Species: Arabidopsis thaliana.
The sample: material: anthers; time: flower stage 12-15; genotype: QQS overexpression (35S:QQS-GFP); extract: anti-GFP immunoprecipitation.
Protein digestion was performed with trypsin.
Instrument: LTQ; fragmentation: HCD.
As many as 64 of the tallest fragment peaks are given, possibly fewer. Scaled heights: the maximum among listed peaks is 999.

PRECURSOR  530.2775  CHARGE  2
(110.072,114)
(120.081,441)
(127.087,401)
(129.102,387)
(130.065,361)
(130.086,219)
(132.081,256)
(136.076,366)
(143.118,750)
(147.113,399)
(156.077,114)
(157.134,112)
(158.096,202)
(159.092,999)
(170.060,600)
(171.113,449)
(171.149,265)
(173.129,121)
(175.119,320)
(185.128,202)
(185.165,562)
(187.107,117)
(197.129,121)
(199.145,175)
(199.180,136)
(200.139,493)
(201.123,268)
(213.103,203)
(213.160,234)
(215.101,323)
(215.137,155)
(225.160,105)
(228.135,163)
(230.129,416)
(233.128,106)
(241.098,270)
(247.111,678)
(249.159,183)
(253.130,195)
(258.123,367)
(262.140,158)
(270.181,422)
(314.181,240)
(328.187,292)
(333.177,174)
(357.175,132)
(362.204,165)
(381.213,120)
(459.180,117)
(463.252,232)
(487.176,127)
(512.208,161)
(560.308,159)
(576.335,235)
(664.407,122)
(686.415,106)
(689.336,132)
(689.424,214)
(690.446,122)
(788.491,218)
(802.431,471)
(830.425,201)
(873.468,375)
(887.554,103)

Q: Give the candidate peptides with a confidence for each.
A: WAIENLADK
Assignment confidence: confident
Not ruled out: -

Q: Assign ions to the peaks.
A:
y1-H2O	129.102
y1-NH3	130.086
y1	147.113
Imm-W	159.092
a2	230.129
b2	258.123
y2	262.140
y3	333.177
int. IEN	357.175
y5	560.308
y7	802.431
y8	873.468

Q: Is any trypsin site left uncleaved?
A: It has none.

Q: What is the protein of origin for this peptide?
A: (thale cress) hypothetical protein (AXX17_At3g48390, A0A384LEC5), residues 23 to 31; number of other genes with the same peptide: 1.

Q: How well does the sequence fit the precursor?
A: Taking 530.2771 as the calculated m/z, the error equals +0.7 ppm.

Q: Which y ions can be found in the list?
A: y1, y2, y3, y5, y7 and y8.